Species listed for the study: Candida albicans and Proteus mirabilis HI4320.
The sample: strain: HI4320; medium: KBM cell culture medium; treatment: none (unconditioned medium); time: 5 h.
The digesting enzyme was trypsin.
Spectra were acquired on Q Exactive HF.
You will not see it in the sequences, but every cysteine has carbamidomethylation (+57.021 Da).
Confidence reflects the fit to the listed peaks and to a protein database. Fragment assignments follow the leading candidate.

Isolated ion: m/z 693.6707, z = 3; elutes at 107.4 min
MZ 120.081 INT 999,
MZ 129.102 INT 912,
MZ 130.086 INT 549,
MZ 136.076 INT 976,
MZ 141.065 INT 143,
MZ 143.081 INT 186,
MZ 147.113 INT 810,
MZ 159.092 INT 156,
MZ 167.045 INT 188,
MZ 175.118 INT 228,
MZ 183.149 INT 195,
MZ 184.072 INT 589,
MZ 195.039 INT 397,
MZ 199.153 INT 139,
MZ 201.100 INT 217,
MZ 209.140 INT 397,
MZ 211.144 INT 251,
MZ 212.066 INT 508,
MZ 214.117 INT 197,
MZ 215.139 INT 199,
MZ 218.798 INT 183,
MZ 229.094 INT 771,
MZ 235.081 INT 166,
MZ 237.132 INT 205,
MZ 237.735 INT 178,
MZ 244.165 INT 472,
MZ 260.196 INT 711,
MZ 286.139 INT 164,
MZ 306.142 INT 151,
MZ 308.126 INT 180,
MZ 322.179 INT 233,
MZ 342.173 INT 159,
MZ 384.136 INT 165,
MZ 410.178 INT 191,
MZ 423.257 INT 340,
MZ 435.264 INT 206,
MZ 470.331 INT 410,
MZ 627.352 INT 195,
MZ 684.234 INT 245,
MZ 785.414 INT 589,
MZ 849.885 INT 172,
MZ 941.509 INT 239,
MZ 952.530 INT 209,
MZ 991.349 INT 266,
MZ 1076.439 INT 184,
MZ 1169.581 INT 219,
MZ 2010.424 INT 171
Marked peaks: y1 +K = 147.11, y2 +L = 260.20, y3 +Y = 423.26, y5 +GF = 627.35, y7 +GT = 785.41, y9 +GV = 941.51, b2 +NN = 229.09, b3 +L = 342.17, y1-H2O = 129.10, y1-NH3 = 130.09, b2-NH3 = 212.07, a2 = 201.10, internal GVG = 214.12, internal DIG = 286.14, internal HMD = 384.14, F immonium = 120.08, Y immonium = 136.08
Interpretation: NNLGENHMDIGVGTGFYLK
Assignment confidence: 90%
PTMs: none
Theoretical neutral mass: 2077.9891 Da
Mass error: +0.6 ppm
Share of listed intensity explained: 54%
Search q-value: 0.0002
Protein match: Methyltransferase type 12 domain-containing protein (PMI0986, B4EVL0)
Position in protein: 47-65
Protein's organism: Proteus mirabilis